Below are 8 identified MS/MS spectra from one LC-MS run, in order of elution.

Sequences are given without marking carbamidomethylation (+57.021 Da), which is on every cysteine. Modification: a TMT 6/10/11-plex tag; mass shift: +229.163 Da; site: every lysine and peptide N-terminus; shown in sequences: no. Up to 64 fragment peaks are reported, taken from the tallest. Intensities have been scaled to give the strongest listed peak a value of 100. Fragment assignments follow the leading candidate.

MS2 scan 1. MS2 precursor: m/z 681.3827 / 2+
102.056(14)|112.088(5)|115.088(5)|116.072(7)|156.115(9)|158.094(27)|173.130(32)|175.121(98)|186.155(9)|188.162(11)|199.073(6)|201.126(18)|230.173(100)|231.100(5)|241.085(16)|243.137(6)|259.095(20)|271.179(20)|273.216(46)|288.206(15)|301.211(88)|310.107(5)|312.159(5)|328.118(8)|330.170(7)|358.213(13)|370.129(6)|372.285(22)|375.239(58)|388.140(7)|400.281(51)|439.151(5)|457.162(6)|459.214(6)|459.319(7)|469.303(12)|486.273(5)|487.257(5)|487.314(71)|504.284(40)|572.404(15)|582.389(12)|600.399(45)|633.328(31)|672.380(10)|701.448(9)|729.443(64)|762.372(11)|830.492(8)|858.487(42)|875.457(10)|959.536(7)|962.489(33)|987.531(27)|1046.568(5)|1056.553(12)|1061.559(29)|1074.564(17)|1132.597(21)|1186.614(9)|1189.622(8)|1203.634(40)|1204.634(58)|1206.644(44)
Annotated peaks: {"175.12": "y(1)", "288.21": "y(2)", "375.24": "y(3)", "504.28": "y(4)", "633.33": "y(5)", "762.37": "y(6)", "875.46": "y(7)", "962.49": "y(8)", "1061.56": "y(9)", "301.21": "b(1)", "400.28": "b(2)", "487.31": "b(3)", "600.40": "b(4)", "729.44": "b(5)", "858.49": "b(6)", "987.53": "b(7)", "1074.56": "b(8)", "158.09": "y(1)-NH3", "271.18": "y(2)-NH3", "358.21": "y(3)-NH3", "486.27": "y(4)-H2O", "487.26": "y(4)-NH3", "469.30": "b(3)-H2O", "582.39": "b(4)-H2O", "1056.55": "b(8)-H2O", "273.22": "a(1)", "372.29": "a(2)", "459.32": "a(3)", "572.40": "a(4)", "701.45": "a(5)", "830.49": "a(6)", "959.54": "a(7)", "1046.57": "a(8)", "672.38": "p-H2O++", "173.13": "internal SI-CO", "201.13": "internal SI", "231.10": "internal EE-CO", "241.09": "internal EE-H2O", "243.14": "internal IE", "259.10": "internal EE", "312.16": "internal SIE-H2O", "330.17": "internal SIE", "370.13": "internal EEE-H2O", "388.14": "internal EEE", "459.21": "internal SIEE", "102.06": "imm(E)", "112.09": "imm(R-NH3)", "230.17": "tag ion"}
Candidates:
* AVSIEEESLR: 99%
Bond coverage: 9 of 9
Organism: Desulfitobacterium hafniense
Observed mass: 1360.751 Da

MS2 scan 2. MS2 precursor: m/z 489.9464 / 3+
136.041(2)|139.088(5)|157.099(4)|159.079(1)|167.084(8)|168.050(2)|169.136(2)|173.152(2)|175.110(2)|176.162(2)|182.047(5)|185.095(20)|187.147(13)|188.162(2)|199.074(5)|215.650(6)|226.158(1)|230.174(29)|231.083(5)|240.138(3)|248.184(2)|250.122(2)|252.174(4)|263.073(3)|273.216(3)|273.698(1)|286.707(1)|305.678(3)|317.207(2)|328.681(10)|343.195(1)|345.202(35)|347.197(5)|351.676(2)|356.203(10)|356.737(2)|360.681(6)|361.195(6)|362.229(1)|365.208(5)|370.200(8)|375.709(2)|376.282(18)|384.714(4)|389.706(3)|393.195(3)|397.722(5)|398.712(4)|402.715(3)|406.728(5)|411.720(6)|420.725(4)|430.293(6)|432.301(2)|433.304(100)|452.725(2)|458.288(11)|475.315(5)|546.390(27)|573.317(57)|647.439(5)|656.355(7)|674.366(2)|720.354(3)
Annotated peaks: {"376.28": "y(1)", "433.30": "y(2)", "546.39": "y(3)", "273.70": "y(3)++", "647.44": "y(4)", "345.20": "b(1)", "458.29": "b(2)", "573.32": "b(3)", "720.35": "b(4)", "656.36": "b(4)-CH4SO", "317.21": "a(1)", "430.29": "a(2)", "263.07": "internal DM[Oxidation]", "230.17": "tag ion"}
Candidates:
* DIDM[Oxidation]TTLGK: 99%
Bond coverage: 8 of 8
Organism: Desulfitobacterium hafniense
Observed mass: 1466.817 Da

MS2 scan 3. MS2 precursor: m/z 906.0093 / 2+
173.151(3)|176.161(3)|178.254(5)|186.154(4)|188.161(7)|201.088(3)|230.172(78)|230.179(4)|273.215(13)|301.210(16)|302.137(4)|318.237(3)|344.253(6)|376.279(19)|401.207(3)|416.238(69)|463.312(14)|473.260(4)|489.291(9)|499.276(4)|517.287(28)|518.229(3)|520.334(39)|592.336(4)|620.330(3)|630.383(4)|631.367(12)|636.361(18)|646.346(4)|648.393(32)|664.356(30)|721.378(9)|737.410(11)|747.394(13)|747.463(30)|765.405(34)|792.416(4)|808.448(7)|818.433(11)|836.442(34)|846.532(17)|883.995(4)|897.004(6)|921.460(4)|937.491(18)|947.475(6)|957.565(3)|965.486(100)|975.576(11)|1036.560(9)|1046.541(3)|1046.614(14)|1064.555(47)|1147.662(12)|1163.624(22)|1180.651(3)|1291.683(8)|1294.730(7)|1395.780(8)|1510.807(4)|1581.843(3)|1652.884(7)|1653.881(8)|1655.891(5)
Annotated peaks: {"376.28": "y(1)", "463.31": "y(2)", "520.33": "y(3)", "648.39": "y(4)", "747.46": "y(5)", "846.53": "y(6)", "975.58": "y(7)", "1046.61": "y(8)", "1147.66": "y(9)", "1294.73": "y(10)", "1395.78": "y(11)", "1510.81": "y(12)", "301.21": "b(1)", "416.24": "b(2)", "517.29": "b(3)", "664.36": "b(4)", "765.41": "b(5)", "836.44": "b(6)", "965.49": "b(7)", "1064.56": "b(8)", "1163.62": "b(9)", "1291.68": "b(10)", "630.38": "y(4)-H2O", "631.37": "y(4)-NH3", "957.57": "y(7)-H2O", "499.28": "b(3)-H2O", "646.35": "b(4)-H2O", "747.39": "b(5)-H2O", "818.43": "b(6)-H2O", "947.48": "b(7)-H2O", "1046.54": "b(8)-H2O", "273.22": "a(1)", "489.29": "a(3)", "636.36": "a(4)", "737.41": "a(5)", "808.45": "a(6)", "937.49": "a(7)", "1036.56": "a(8)", "897.00": "p-H2O++", "201.09": "internal AE", "302.14": "internal TAE", "401.21": "internal TAEV", "230.17": "tag ion"}
Candidates:
* ADTFTAEVVQGSK: 99%
Bond coverage: 12 of 12
Organism: Desulfitobacterium hafniense
Observed mass: 1810.004 Da

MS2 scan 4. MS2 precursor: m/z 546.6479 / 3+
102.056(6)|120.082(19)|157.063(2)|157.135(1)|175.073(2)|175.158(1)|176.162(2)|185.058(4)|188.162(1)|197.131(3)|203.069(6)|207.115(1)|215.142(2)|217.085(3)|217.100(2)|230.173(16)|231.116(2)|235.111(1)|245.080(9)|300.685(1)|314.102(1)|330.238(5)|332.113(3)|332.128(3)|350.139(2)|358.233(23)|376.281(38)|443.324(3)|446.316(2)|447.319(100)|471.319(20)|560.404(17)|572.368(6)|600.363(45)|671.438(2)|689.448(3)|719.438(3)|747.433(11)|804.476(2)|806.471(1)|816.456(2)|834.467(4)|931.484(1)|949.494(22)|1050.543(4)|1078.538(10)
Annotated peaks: {"376.28": "y(1)", "447.32": "y(2)", "560.40": "y(3)", "689.45": "y(4)", "804.48": "y(5)", "358.23": "b(1)", "471.32": "b(2)", "600.36": "b(3)", "747.43": "b(4)", "834.47": "b(5)", "949.49": "b(6)", "1078.54": "b(7)", "671.44": "y(4)-H2O", "816.46": "b(5)-H2O", "931.48": "b(6)-H2O", "330.24": "a(1)", "443.32": "a(2)", "572.37": "a(3)", "719.44": "a(4)", "806.47": "a(5)", "1050.54": "a(7)", "175.07": "internal SD-CO", "185.06": "internal SD-H2O", "203.07": "internal SD", "207.12": "internal FS-CO", "217.09": "internal DE-CO", "217.10": "internal FS-H2O", "235.11": "internal FS", "245.08": "internal DE", "314.10": "internal SDE-H2O", "332.11": "internal SDE", "332.13": "internal FSD-H2O", "350.14": "internal FSD", "102.06": "imm(E)", "120.08": "imm(F)", "230.17": "tag ion"}
Candidates:
* QLEFSDEIAK: 99%
Bond coverage: 9 of 9
Organism: Desulfitobacterium hafniense
Observed mass: 1636.922 Da

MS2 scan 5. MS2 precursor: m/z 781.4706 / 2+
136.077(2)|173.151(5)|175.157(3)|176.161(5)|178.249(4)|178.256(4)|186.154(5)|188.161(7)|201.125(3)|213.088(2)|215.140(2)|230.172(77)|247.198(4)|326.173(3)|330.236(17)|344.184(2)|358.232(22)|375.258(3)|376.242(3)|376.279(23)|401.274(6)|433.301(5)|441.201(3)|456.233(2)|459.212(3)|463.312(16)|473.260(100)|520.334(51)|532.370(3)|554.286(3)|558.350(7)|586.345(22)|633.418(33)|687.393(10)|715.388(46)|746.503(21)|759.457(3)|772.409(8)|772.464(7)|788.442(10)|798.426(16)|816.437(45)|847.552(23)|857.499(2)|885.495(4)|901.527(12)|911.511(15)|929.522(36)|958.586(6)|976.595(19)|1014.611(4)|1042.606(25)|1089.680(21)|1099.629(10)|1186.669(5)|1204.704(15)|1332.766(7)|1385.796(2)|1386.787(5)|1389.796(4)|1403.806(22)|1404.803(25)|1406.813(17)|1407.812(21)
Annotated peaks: {"376.28": "y(1)", "463.31": "y(2)", "520.33": "y(3)", "633.42": "y(4)", "746.50": "y(5)", "847.55": "y(6)", "976.60": "y(7)", "1089.68": "y(8)", "1204.70": "y(9)", "358.23": "b(1)", "473.26": "b(2)", "586.35": "b(3)", "715.39": "b(4)", "816.44": "b(5)", "929.52": "b(6)", "1042.61": "b(7)", "1099.63": "b(8)", "1186.67": "b(9)", "958.59": "y(7)-H2O", "456.23": "b(2)-NH3", "798.43": "b(5)-H2O", "911.51": "b(6)-H2O", "330.24": "a(1)", "558.35": "a(3)", "687.39": "a(4)", "788.44": "a(5)", "901.53": "a(6)", "1014.61": "a(7)", "772.46": "p-H2O++", "215.14": "internal TL", "326.17": "internal IET-H2O", "344.18": "internal IET", "459.21": "internal DIET", "230.17": "tag ion"}
Candidates:
* QDIETLLGSK: 99%
Bond coverage: 9 of 9
Organism: Desulfitobacterium hafniense
Observed mass: 1560.927 Da

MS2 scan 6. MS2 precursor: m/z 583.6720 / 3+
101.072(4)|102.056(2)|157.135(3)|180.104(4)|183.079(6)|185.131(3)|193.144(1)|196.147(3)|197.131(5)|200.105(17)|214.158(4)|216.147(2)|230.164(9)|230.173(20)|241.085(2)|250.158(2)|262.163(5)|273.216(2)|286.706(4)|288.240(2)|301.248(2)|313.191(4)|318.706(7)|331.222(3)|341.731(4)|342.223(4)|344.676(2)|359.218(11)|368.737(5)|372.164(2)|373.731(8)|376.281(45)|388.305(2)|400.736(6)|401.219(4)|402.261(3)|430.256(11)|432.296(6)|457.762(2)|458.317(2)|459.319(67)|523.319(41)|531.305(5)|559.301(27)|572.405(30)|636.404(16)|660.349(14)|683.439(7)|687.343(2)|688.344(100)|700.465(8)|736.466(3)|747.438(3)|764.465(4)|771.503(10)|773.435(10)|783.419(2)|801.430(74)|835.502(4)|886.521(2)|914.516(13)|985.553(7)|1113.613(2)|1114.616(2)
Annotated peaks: {"376.28": "y(1)", "523.32": "y(2)", "262.16": "y(2)++", "636.40": "y(3)", "318.71": "y(3)++", "764.47": "y(4)", "835.50": "y(5)", "359.22": "b(1)", "430.26": "b(2)", "559.30": "b(3)", "688.34": "b(4)", "801.43": "b(5)", "914.52": "b(6)", "985.55": "b(7)", "1113.61": "b(8)", "459.32": "y(2)-CH4SO", "230.16": "y(2)-CH4SO++", "572.41": "y(3)-CH4SO", "286.71": "y(3)-CH4SO++", "700.47": "y(4)-CH4SO", "747.44": "y(4)-NH3", "771.50": "y(5)-CH4SO", "783.42": "b(5)-H2O", "331.22": "a(1)", "402.26": "a(2)", "531.31": "a(3)", "660.35": "a(4)", "773.44": "a(5)", "886.52": "a(6)", "157.14": "internal IA-CO", "185.13": "internal IA", "200.11": "internal AQ", "313.19": "internal IAQ", "101.07": "imm(Q)", "102.06": "imm(E)", "230.17": "tag ion", "1114.62": "b(8) isotope"}
Candidates:
* EAEELIAQIM[Oxidation]K: 99%
Bond coverage: 10 of 10
Organism: Desulfitobacterium hafniense
Observed mass: 1747.994 Da

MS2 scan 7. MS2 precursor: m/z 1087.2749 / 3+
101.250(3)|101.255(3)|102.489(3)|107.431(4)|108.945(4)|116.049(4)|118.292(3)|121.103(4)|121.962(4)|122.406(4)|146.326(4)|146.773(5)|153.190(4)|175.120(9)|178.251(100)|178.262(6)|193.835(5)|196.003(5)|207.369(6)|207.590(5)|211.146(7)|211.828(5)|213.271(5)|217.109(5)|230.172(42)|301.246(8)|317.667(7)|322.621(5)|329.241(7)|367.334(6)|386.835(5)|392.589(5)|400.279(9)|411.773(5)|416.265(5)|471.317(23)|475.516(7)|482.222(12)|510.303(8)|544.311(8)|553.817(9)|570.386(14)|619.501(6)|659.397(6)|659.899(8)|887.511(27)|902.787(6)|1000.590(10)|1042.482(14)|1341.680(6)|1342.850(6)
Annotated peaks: {"175.12": "y(1)", "482.22": "y(3)", "1042.48": "y(8)", "329.24": "b(1)", "400.28": "b(2)", "471.32": "b(3)", "570.39": "b(4)", "887.51": "b(7)", "1000.59": "b(8)", "301.25": "a(1)", "230.17": "tag ion"}
Candidates:
* VAAVTTDLPLLPDKPIDFGLQDFCR: 90%
Bond coverage: 9 of 24
Organism: Desulfitobacterium hafniense
Observed mass: 3258.803 Da

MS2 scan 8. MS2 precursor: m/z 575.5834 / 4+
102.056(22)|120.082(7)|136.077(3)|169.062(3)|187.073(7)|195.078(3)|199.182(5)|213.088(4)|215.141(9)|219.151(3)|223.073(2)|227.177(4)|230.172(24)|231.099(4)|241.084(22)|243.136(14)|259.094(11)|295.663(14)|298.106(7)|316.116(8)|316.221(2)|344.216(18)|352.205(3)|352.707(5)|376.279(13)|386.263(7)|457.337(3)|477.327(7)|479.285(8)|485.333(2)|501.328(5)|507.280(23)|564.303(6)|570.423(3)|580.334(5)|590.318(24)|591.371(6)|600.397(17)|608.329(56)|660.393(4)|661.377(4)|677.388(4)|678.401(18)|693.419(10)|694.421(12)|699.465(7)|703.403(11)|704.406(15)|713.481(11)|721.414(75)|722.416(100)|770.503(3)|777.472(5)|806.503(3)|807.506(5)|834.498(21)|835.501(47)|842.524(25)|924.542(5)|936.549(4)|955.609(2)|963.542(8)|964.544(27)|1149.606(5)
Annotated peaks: {"376.28": "y(1)", "477.33": "y(2)", "591.37": "y(3)", "678.40": "y(4)", "777.47": "y(5)", "924.54": "y(6)", "344.22": "b(1)", "507.28": "b(2)", "608.33": "b(3)", "721.41": "b(4)", "834.50": "b(5)", "963.54": "b(6)", "1149.61": "b(8)", "660.39": "y(4)-H2O", "661.38": "y(4)-NH3", "590.32": "b(3)-H2O", "703.40": "b(4)-H2O", "316.22": "a(1)", "479.29": "a(2)", "580.33": "a(3)", "693.42": "a(4)", "806.50": "a(5)", "298.11": "internal EEG-H2O", "316.12": "internal EEG", "102.06": "imm(E)", "120.08": "imm(F)", "136.08": "imm(Y)", "230.17": "tag ion"}
Candidates:
* NYTLLEEGLIFVSNTK: 99%
Bond coverage: 13 of 15
Organism: Desulfitobacterium hafniense
Observed mass: 2298.304 Da

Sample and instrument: This one is from Desulfitobacterium hafniense DCB-2. The sample: strain: DCB-2; material: cells; extract: OFF-Gel peptide fraction; fraction: 01. The peptides result from digestion with trypsin. Spectra were recorded on Orbitrap Fusion Lumos using HCD fragmentation.